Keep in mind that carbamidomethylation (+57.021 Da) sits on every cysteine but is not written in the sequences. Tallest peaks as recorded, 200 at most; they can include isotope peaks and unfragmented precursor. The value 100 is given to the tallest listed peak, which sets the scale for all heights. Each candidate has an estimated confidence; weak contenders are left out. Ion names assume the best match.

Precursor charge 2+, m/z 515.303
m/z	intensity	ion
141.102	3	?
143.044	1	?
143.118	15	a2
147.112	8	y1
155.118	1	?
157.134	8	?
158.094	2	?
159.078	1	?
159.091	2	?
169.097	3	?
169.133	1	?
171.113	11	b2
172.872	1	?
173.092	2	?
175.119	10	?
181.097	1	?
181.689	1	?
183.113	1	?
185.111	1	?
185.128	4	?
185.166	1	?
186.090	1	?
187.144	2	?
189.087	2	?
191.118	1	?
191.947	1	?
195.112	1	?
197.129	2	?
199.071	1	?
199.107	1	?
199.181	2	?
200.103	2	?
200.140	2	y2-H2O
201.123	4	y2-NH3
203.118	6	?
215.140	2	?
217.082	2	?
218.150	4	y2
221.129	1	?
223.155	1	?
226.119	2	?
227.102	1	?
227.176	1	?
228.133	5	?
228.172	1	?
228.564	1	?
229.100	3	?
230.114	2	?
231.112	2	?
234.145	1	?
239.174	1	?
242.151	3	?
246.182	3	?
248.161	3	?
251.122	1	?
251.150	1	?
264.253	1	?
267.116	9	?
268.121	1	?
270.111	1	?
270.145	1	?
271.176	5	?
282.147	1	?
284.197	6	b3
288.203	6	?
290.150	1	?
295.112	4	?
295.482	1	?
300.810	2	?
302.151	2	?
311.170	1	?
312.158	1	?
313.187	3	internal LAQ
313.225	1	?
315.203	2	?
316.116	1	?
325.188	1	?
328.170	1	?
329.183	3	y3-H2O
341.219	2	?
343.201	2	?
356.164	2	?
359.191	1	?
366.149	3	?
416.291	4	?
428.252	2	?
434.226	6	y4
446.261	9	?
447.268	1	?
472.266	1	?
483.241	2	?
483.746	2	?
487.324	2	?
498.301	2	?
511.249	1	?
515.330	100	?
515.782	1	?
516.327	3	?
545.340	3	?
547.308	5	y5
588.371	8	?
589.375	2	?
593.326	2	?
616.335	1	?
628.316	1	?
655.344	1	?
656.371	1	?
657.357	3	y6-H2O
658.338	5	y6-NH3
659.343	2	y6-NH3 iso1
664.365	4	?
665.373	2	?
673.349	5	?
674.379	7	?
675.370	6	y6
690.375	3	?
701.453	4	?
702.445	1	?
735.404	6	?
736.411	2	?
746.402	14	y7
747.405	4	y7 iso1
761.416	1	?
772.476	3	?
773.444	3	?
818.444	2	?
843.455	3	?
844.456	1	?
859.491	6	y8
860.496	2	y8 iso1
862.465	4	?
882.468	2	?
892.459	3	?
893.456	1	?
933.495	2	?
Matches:
1. GLLAQLSEAK - very strong
Theoretical neutral mass: 1028.5866 Da
Share of listed intensity explained: 22%
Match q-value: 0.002
Protein match: Ecotropic viral integration site 5 (Evi5, A0A8I5ZM01)
Taxon: Rattus norvegicus
Measured neutral mass: 1028.591 Da
Order not shown by the fragments: G1-L2, S7-E8
Probable co-eluting peptide: M[+15.9949]FAAFPTTK (2+, m/z 515.26): y2 248.16, b2 295.11, b3 366.15, y4 446.26, y5 593.33, y6 664.37, y7 735.40, y8 882.47

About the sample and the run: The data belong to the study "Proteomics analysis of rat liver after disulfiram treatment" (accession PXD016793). The sample comes from Rattus norvegicus. Digestion: trypsin. Instrument = Q Exactive; fragmentation = HCD.